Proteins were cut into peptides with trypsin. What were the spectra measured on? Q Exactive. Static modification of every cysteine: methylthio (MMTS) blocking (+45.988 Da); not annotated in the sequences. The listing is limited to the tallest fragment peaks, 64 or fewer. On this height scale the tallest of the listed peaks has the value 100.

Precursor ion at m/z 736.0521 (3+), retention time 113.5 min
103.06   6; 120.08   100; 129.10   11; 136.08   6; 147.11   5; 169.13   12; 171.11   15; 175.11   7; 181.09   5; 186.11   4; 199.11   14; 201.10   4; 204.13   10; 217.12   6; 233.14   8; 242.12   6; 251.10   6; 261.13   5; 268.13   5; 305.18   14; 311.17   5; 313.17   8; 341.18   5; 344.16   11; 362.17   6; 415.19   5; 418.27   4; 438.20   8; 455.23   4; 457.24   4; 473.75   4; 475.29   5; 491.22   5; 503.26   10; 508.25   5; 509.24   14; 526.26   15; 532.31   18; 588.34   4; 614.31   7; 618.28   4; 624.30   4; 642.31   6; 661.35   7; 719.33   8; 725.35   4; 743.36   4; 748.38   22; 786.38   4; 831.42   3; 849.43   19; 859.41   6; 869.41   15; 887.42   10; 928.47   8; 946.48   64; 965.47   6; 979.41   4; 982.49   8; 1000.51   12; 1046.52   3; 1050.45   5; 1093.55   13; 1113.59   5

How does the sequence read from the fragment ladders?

Given a precursor m/z of 736.0521 and a charge of 3+, the neutral mass equals 2205.134 Da.

With water plus a proton (19.018) as the starting point, the y ladder from the C-terminus reads:
y1 147.11: +128.09 = K
y2 204.13: +57.02 = G
y3 305.18: +101.05 = T
y4 418.27: +113.09 = L/I
y5 475.29: +57.02 = G
y6 532.31: +57.02 = G
y7 661.35: +129.04 = E
y8 748.38: +87.03 = S
y9 849.43: +101.05 = T
y10 946.48: +97.05 = P
y11 1093.55: +147.07 = F
Delta (MH+ - last y): 1112.59 = a stretch that the mass alone does not identify

b ions, from the N-terminus, starting at a proton (1.007):
b ion 242.12: +241.11 = a stretch that the mass alone does not identify
b ion 341.18: +99.06 = V
b ion 455.23: +114.05 = N
b ion 526.26: +71.03 = A
b ion 786.38: +260.12 = a gap that may be L/I + M(+15.99), or P + Y (this step gives no order)
b ion 887.42: +101.04 = T
b ion 1000.51: +113.09 = L/I
b ion 1113.59: +113.08 = L/I

These singly charged ions give only part of the sequence: {241.11}VNA{260.12}TLLFPTSEGGLTGK. L stands for leucine or isoleucine, which have the same mass.

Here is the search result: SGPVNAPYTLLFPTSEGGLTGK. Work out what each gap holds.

241.11 Da is SGP, whose residues add up to 241.106.
260.12 Da is PY, whose residues add up to 260.116.
Peptide mass: 2205.132 Da (calculated).

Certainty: very high
Interpreted peaks: 120.08 -> F immonium, 129.10 -> y1-H2O+, 136.08 -> Y immonium, 147.11 -> y1+, 204.13 -> y2+, 242.12 -> b3+, 305.18 -> y3+, 311.17 -> internal PVN, 341.18 -> b4+, 344.16 -> internal PYT-H2O, 362.17 -> internal PYT, 418.27 -> y4+, 438.20 -> b5-NH3+, 455.23 -> b5+, 473.75 -> y10++, 475.29 -> y5+, 508.25 -> b6-H2O+, 509.24 -> b6-NH3+, 526.26 -> b6+, 532.31 -> y6+, 588.34 -> internal PYTLL, 661.35 -> y7+, 748.38 -> y8+, 786.38 -> b8+, 831.42 -> y9-H2O+, 849.43 -> y9+, 869.41 -> b9-H2O+, 887.42 -> b9+, 928.47 -> y10-H2O+, 946.48 -> y10+, 982.49 -> b10-H2O+, 1000.51 -> b10+, 1093.55 -> y11+, 1113.59 -> b11+
Apparently also in the isolation window: DYSKPVQEVIAEMTDGGVDR, charge 3, m/z 737.02; its peaks: 503.26 -> y5+, 618.28 -> y6+, 719.33 -> y7+, 979.41 -> y9+, 1046.52 -> b9+, 1050.45 -> y10+